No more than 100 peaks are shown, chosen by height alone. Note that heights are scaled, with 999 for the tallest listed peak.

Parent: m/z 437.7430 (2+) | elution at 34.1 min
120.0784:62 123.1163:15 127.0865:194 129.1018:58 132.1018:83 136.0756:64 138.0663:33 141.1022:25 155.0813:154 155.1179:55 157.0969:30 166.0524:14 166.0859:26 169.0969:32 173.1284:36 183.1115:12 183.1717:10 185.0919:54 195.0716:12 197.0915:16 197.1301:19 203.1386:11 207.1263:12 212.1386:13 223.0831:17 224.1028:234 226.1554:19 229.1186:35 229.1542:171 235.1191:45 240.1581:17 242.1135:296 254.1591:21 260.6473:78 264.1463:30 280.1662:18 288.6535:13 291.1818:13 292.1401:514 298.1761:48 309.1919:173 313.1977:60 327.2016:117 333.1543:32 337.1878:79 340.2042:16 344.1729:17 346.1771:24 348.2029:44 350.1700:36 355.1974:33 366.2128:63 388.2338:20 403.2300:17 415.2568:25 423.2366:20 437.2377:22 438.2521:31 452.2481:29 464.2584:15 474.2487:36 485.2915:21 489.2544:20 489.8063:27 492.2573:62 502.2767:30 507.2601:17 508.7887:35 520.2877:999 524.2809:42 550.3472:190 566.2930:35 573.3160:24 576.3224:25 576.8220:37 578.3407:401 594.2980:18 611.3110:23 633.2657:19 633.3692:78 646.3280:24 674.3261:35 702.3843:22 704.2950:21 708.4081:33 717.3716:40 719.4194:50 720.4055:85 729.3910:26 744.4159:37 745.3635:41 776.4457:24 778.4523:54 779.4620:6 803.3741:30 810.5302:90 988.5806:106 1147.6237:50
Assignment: GPSIPGHPL 0.99
Mods: none | Theoretical neutral mass: 873.4709 Da | Precursor mass error: +0.7 ppm | Matched intensity: 55% | Bond coverage: 7 of 8 | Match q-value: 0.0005 | Protein match: von Willebrand factor A domain-containing protein 5A (VWA5A, O00534)
Marked peaks: 132.1018 [y1] | 229.1542 [y2] | 366.2128 [y3] | 423.2366 [y4] | 520.2877 [y5] | 260.6473 [y5++] | 633.3692 [y6] | 720.4055 [y7] | 155.0813 [b2] | 242.1135 [b3] | 355.1974 [b4] | 452.2481 [b5] | 646.3280 [b7] | 348.2029 [y3-H2O] | 224.1028 [b3-H2O] | 337.1878 [b4-H2O] | 127.0865 [a2] | 327.2016 [a4] | 157.0969 [int(PS-CO)] | 185.0919 [int(PS)] | 235.1191 [int(HP)] | 280.1662 [int(PSI-H2O)] | 292.1401 [int(PGH)] | 298.1761 [int(PSI)]

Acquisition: Species of origin: Homo sapiens. Recorded for this sample: strain: C1R.B*07:02; material: B-lymphoblastoid cells; genotype: transfected with HLA-B*07:02; treatment: uninfected; extract: HLA class I peptides immunopurified with W6/32 antibody; fraction: pool 3. No protease was added before measurement. MS/MS acquired on Q Exactive.